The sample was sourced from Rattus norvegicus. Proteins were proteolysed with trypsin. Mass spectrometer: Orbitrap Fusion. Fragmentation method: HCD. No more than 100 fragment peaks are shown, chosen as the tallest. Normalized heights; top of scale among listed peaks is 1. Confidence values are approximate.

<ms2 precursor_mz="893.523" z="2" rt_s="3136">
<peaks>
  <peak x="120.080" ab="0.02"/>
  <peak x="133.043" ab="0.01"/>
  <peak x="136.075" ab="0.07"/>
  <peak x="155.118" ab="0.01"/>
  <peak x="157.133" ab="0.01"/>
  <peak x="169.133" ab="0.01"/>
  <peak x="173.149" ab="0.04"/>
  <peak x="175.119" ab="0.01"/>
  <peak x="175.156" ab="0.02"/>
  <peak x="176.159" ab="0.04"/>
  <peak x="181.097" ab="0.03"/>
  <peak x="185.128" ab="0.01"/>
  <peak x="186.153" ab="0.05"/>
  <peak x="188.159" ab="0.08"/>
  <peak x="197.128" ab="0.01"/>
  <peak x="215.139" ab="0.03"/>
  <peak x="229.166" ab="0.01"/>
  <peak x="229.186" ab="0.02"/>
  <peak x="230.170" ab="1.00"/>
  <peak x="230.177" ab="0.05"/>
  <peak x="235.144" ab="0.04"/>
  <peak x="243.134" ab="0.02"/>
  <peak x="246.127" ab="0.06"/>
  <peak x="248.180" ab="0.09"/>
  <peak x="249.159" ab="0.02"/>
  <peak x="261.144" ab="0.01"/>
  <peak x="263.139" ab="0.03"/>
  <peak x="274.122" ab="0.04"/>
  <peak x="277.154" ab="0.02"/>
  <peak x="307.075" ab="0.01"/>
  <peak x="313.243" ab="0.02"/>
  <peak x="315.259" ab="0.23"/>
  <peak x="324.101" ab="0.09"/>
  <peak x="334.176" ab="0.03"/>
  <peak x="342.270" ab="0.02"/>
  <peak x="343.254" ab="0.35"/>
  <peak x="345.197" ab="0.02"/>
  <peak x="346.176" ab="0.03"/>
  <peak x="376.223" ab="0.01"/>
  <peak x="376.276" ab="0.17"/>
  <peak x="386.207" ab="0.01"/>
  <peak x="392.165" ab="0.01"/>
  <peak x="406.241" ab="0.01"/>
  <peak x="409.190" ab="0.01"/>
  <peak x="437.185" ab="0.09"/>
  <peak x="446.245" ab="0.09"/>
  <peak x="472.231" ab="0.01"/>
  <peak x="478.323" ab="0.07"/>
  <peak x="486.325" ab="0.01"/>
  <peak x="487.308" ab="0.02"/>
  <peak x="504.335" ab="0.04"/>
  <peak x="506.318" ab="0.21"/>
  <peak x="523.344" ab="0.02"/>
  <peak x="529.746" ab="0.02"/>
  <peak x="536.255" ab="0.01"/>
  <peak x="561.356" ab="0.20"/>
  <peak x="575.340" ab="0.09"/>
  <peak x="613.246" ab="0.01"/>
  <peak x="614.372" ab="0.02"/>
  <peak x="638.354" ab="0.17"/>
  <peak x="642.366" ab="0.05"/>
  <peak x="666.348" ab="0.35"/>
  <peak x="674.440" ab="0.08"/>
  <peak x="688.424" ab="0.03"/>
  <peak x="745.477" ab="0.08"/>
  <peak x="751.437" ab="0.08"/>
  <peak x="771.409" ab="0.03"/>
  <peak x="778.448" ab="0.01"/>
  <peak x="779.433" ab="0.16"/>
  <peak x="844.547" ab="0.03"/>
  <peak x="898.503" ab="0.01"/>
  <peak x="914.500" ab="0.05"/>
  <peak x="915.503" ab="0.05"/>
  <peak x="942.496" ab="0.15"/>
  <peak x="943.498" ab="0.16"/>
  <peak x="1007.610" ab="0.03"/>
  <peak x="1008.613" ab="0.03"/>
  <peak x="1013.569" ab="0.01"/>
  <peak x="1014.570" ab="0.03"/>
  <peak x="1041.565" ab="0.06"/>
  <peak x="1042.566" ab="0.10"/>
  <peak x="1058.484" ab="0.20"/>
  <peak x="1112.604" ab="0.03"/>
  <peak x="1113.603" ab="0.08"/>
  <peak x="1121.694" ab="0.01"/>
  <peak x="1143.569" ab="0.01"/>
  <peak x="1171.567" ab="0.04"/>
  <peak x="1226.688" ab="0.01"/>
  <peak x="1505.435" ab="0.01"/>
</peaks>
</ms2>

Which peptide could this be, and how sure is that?
(tmt)-LYC(cam)IYVAIGQK(tmt)
Chance of being right: 99%

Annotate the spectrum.
133.043: imm C(cam); 136.075: imm Y; 157.133: int(AI-CO); 185.128: int(AI); 230.170: intact tag; 235.144: int(YV-CO); 246.127: int(C(cam)I-CO); 249.159: int(IY-CO); 263.139: int(YV); 274.122: int(C(cam)I); 277.154: int(IY); 315.259: a1; 324.101: int(YC(cam)); 334.176: int(YVA); 343.254: b1; 376.223: int(IYV); 376.276: y1; 437.185: int(YC(cam)I); 478.323: a2; 486.325: y2-H2O; 487.308: y2-NH3; 504.335: y2; 506.318: b2; 536.255: int(C(cam)IYV); 561.356: y3; 638.354: a3; 666.348: b3; 674.440: y4; 745.477: y5; 751.437: a4; 779.433: b4; 844.547: y6; 914.500: a5; 915.503: a5 isotope; 942.496: b5; 943.498: b5 isotope; 1007.610: y7; 1008.613: y7 isotope; 1013.569: a6; 1041.565: b6; 1112.604: b7